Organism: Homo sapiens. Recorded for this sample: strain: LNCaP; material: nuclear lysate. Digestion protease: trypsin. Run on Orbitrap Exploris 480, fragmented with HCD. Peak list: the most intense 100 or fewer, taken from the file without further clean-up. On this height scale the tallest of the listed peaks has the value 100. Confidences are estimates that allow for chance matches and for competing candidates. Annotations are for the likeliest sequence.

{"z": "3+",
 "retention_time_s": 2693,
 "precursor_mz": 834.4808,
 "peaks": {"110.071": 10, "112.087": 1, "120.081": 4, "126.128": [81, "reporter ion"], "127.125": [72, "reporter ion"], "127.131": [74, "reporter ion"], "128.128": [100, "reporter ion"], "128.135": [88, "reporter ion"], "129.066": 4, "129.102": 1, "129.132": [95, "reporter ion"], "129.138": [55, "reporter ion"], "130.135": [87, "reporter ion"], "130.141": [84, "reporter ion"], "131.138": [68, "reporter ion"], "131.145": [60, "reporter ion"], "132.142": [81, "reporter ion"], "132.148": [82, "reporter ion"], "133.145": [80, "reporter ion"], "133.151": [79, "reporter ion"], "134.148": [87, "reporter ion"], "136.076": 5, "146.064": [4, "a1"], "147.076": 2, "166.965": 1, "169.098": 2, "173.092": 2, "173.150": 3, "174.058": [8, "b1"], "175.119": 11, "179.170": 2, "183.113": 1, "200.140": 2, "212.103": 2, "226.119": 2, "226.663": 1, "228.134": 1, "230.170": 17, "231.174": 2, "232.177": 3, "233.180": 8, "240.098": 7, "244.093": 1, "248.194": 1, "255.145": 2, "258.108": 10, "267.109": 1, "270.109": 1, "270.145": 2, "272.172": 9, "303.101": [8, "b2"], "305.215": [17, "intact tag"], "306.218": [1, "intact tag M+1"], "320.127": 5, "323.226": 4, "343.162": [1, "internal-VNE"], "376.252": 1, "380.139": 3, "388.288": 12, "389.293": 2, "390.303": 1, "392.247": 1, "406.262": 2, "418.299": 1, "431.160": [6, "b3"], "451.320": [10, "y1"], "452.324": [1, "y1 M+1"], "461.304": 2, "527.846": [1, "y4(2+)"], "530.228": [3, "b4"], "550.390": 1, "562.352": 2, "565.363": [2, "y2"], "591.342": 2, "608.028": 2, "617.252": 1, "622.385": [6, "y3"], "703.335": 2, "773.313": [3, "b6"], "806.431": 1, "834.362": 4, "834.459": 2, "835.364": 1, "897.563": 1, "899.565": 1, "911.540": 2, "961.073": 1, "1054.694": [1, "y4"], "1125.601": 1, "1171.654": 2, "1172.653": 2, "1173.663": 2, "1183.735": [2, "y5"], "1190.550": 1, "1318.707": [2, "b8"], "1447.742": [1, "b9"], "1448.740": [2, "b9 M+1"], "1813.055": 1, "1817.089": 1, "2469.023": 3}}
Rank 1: [Acetyl]-MEQVNELK[TMTpro]EK[TMTpro]GNK[TMTpro]
Estimated probability: 0.99
Modifications: acetylation on the N-terminus, a TMTpro tag on K8, a TMTpro tag on K10 and a TMTpro tag on K13; Elemental formula: C90[13C]21H188N22[15N]6O33S; Calculated mass: 2500.4141 Da; Error: +2.6 ppm; Intensity explained: 87%; Measured neutral mass: 2500.421 Da; Residues whose order the peaks leave open: N5-E6, L7-K8